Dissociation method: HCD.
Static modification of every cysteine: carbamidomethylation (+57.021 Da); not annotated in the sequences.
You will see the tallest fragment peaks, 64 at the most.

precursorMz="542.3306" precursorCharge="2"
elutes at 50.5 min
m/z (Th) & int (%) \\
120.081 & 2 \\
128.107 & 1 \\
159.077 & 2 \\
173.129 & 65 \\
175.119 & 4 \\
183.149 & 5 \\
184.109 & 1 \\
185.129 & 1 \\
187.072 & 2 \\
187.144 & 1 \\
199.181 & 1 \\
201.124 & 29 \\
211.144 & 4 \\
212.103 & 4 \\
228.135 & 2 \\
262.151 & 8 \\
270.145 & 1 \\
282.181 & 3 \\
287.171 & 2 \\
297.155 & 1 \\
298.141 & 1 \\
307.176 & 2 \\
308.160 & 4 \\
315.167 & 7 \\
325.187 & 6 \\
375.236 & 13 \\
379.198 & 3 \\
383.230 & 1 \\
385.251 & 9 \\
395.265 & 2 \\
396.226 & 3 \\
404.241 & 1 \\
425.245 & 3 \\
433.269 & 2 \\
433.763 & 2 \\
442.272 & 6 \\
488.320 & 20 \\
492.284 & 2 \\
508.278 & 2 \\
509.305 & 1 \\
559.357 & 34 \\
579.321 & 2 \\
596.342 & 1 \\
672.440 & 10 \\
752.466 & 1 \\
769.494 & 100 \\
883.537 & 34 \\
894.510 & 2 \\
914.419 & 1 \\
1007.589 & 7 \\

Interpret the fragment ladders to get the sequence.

Neutral mass 1082.647 Da (precursor m/z 542.3306, 2+).

y series, reading in from the C-terminus, initial value water plus a proton (19.018):
y1 175.119: +156.101 = R
y2 262.151: +87.032 = S
y3 375.236: +113.085 = L/I
y4 488.320: +113.084 = L/I
y5 559.357: +71.037 = A
y6 672.440: +113.083 = L/I
y7 769.494: +97.054 = P
y8 883.537: +114.043 = N
From the final y ion to the full peptide (MH+): 200.12 = a gap that may be L/I + S, or T + V (this step gives no order)

Beginning at a proton (1.007), read the b ions from the N-terminus:
b2 201.124: +200.117 = a gap that may be L/I + S, or T + V (this step gives no order)
b3 315.167: +114.043 = N
b? 596.342: +281.175 = a gap of unknown composition

The steps fix [200.117 Da]NPLALLSR, where a mass stands for residues that they leave open. I and L are not distinguished.

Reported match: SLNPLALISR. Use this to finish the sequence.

200.117 Da is SL, whose residues add up to 200.116.
Calculated mass 1082.645 Da; observed 1082.647 Da.

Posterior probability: 99%
Assigned peaks:
173.129 a2+
175.119 y1+
183.149 PL-CO internal
184.109 NP-CO internal
185.129 LA internal
201.124 b2+
211.144 PL internal
212.103 NP internal
228.135 LN internal
262.151 y2+
282.181 PLA internal
287.171 a3+
297.155 b3-H2O+
298.141 b3-NH3+
315.167 b3+
325.187 LNP internal
375.236 y3+
385.251 y7++
395.265 PLAL internal
396.226 NPLA internal
433.269 y8-H2O++
433.763 y8-NH3++
442.272 y8++
488.320 y4+
508.278 b5-NH3+
559.357 y5+
596.342 b6+
672.440 y6+
752.466 y7-NH3+
769.494 y7+
883.537 y8+